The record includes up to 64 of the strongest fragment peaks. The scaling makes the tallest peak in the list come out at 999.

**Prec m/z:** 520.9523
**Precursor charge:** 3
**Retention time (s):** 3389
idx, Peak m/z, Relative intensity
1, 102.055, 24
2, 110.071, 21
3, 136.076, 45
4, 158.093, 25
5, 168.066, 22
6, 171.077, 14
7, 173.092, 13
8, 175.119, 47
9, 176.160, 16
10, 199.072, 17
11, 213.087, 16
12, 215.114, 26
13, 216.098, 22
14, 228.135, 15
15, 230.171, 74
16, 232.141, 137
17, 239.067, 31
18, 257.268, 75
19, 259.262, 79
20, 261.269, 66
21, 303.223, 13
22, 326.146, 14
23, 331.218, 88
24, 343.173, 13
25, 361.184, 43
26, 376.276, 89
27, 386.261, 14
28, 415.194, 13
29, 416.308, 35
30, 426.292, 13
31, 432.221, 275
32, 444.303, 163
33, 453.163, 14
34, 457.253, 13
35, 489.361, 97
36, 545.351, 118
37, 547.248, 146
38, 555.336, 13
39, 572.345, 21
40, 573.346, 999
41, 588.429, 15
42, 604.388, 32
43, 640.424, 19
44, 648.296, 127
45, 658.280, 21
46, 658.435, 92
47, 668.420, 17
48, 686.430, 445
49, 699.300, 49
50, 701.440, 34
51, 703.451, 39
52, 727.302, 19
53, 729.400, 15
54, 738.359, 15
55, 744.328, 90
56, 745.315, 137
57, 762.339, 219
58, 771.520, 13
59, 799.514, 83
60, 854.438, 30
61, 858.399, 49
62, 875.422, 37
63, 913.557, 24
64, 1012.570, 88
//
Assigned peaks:
102.055 → imm(E)
158.093 → y1-17
175.119 → y1
215.114 → y2-17
216.098 → internal NT
228.135 → internal LN
230.171 → whole tag
232.141 → y2
303.223 → a1
331.218 → b1
343.173 → y3-18
361.184 → y3
415.194 → y4-17
416.308 → a2
426.292 → b2-18
432.221 → y4
444.303 → b2
545.351 → a3
547.248 → y5
555.336 → b3-18
573.346 → b3
648.296 → y6
658.435 → a4
668.420 → b4-18
686.430 → b4
744.328 → y7-18
745.315 → y7-17
762.339 → y7
771.520 → a5
799.514 → b5
858.399 → y8-17
875.422 → y8
913.557 → b6
Call: [TMT6plex]-TIEILNTDAEGR (prob. 99%)
Mods: a TMT 6/10/11-plex tag on the N-terminus | Elemental formula: C63[13C]4H114N17[15N]O24 | Intensity explained: 78% | Bond coverage: 11 of 11 | Source protein: Probable cytosol aminopeptidase (pepA, O32106) | Residues: 336-347 | Measured neutral mass: 1559.835 Da

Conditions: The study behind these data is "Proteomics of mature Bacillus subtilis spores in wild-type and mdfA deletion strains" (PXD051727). Derived from Bacillus subtilis PY79. The sample: strain: PY79; material: mature spores; extract: high pH reversed-phase peptide fraction; fraction: 2. The sample was digested using trypsin. Mass spectrometer: Orbitrap Fusion.